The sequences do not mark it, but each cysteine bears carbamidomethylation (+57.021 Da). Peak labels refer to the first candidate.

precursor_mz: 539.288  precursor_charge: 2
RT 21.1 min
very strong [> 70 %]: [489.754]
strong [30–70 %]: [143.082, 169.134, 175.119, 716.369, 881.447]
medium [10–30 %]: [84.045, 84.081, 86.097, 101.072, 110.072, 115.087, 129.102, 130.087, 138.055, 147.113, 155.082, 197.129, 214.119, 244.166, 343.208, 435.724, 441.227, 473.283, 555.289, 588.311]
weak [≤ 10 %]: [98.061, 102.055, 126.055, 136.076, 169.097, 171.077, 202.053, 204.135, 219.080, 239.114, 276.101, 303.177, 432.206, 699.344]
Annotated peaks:
84.045	immonium Q-NH3
101.072	immonium Q
169.134	a2
175.119	y1
197.129	b2
343.208	y3
441.227	y8^2
489.754	y9^2
555.289	y5
881.447	y8
Leading candidate: VPPTQPDAPR (0.99)
Mods: none
Calculated monoisotopic mass: 1076.5615 Da
Cleavages seen: 5 of 9
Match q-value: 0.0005
Protein: G1 to S phase transition 1, like (gspt1l, A0A671V8F5)
Location: 163-172
Species: Sparus aurata
Neutral mass: 1076.561 Da
Order taken from the database: P3-Q5, P6-D7, A8-P9
Likely also present: AAAM[Oxidation]QDGLQR/2 at m/z 538.76, with b2 143.082, b3 214.119, y2 303.177, y4 473.283, y5 588.311, y6 716.369

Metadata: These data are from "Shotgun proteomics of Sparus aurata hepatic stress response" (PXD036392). Organism(s): Sparus aurata. Protein digestion was performed with trypsin. Recorded on Q Exactive.